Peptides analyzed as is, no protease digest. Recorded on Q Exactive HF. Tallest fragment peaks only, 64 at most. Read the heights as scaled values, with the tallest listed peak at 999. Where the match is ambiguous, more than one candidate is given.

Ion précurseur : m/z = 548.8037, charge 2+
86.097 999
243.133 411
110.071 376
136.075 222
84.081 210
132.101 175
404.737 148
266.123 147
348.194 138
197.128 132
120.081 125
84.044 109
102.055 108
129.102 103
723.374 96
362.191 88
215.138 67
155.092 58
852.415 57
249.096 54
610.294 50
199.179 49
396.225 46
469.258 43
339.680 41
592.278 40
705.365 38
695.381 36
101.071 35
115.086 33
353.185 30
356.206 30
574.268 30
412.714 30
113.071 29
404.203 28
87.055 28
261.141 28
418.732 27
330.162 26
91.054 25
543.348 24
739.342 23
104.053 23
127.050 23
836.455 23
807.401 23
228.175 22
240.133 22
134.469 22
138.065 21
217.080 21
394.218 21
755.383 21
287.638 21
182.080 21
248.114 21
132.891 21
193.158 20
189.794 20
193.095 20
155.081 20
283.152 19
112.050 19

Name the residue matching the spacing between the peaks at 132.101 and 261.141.
They sit 129.040 apart, and that matches glutamate (E) (residue mass 129.043).

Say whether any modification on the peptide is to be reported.
None to report.

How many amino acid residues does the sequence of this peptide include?
9 amino acid residues.

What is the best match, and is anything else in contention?
#1 HQKSELLEL, probability 0.98

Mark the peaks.
84.044 -> imm(E-H2O), 84.081 -> imm(K-NH3), 86.097 -> imm(L/I), 101.071 -> imm(Q), 102.055 -> imm(E), 110.071 -> imm(H), 132.101 -> y1, 217.080 -> internal SE, 243.133 -> y2-H2O, 248.114 -> b2-H2O, 249.096 -> b2-NH3, 261.141 -> y2, 266.123 -> b2, 330.162 -> internal SEL, 353.185 -> b6-H2O++, 362.191 -> b6++, 394.218 -> b3, 418.732 -> b7++, 592.278 -> b5-H2O, 610.294 -> b5, 695.381 -> a6, 705.365 -> b6-H2O, 723.374 -> b6, 836.455 -> b7

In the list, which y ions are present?
y1 and y2.

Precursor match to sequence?
The theoretical m/z is 548.8035, which gives an error of +0.4 ppm.